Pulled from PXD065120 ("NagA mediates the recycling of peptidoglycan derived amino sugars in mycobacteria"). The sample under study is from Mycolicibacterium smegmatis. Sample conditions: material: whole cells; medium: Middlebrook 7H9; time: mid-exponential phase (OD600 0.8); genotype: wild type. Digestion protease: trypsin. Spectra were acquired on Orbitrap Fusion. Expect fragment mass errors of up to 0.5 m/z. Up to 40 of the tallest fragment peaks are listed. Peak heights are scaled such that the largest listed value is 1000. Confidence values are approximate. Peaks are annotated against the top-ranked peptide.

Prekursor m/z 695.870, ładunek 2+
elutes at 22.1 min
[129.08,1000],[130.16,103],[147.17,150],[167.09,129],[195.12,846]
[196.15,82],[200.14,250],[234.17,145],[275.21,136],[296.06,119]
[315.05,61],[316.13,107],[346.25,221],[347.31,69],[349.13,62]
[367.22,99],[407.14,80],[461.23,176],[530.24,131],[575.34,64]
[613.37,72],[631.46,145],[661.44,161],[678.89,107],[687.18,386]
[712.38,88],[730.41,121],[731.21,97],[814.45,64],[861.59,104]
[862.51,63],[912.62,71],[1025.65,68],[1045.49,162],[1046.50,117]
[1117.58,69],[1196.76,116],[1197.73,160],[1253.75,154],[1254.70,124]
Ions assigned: 129.08 -> y1-H2O, 147.17 -> y1, 167.09 -> a2, 195.12 -> b2, 275.21 -> y2, 296.06 -> b3, 316.13 -> b6++, 346.25 -> y3, 349.13 -> b4-H2O, 367.22 -> b4, 461.23 -> y4, 530.24 -> b5, 613.37 -> b6-H2O, 631.46 -> b6, 661.44 -> y6, 687.18 -> prec-H2O++, 712.38 -> b7-H2O, 730.41 -> b7, 814.45 -> b8-NH3, 861.59 -> y8, 862.51 -> y8 M+1, 912.62 -> b9-H2O, 1045.49 -> b10, 1046.50 -> b10 M+1, 1196.76 -> y11, 1253.75 -> y12, 1254.70 -> y12 M+1
Proposed sequence: HGTAYTVTVDAKK, probability 99%
Mods: none; Chemical formula: C61H99N17O20; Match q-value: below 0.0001; Precursor neutral mass: 1389.725 Da; Order not shown by the fragments: T8-V9